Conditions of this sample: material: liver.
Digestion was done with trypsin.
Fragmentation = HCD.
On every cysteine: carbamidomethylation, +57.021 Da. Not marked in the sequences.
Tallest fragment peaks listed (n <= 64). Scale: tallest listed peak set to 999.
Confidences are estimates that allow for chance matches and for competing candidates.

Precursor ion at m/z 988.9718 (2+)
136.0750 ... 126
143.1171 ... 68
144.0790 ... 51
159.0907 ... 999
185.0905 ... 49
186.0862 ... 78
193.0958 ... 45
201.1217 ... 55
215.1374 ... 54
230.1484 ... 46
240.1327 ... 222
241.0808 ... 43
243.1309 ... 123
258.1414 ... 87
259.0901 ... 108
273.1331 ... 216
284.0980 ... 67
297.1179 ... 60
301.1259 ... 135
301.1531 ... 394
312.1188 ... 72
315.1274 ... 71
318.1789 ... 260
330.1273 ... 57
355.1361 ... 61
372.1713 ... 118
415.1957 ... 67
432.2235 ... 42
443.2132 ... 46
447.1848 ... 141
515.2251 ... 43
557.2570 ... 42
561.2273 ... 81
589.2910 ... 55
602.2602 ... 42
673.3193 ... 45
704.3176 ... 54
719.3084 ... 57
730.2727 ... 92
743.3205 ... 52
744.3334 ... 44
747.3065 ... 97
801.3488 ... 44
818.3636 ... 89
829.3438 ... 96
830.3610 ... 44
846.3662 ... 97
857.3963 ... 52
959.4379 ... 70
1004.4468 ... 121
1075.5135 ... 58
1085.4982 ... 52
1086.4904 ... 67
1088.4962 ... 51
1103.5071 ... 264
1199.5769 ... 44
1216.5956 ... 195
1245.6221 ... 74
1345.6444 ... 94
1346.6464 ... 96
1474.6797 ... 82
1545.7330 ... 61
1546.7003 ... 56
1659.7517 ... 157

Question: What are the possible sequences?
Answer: {"KEPSFDNWVIEEANWL": 0.99}

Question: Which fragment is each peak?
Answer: 159.0907 immonium W, 185.0905 internal-PS, 186.0862 internal-AN, 215.1374 internal-IE-CO, 230.1484 a2+, 240.1327 b2-H2O+, 241.0808 internal-EE-H2O, 243.1309 internal-IE, 258.1414 b2+, 259.0901 internal-EE, 273.1331 internal-NW-CO, 297.1179 internal-EAN-H2O, 301.1259 internal-NW, 312.1188 internal-EEA-H2O, 315.1274 internal-EAN, 318.1789 y2+, 330.1273 internal-EEA, 372.1713 internal-IEE, 415.1957 y3-NH3+, 432.2235 y3+, 443.2132 internal-IEEA, 447.1848 internal-PSFD, 515.2251 internal-DNWV, 561.2273 internal-PSFDN, 589.2910 b5+, 673.3193 b11++, 704.3176 b6+, 743.3205 y6-H2O+, 747.3065 internal-PSFDNW, 801.3488 b7-NH3+, 818.3636 b7+, 857.3963 y7-NH3+, 1004.4468 b8+, 1075.5135 a9+, 1085.4982 b9-H2O+, 1086.4904 b9-NH3+, 1103.5071 b9+, 1199.5769 b10-NH3+, 1216.5956 b10+, 1345.6444 b11+, 1346.6464 b11+ M+1, 1474.6797 b12+, 1545.7330 b13+, 1659.7517 b14+

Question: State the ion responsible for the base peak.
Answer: The peak at m/z 159.0907 is immonium W: the immonium ion of tryptophan.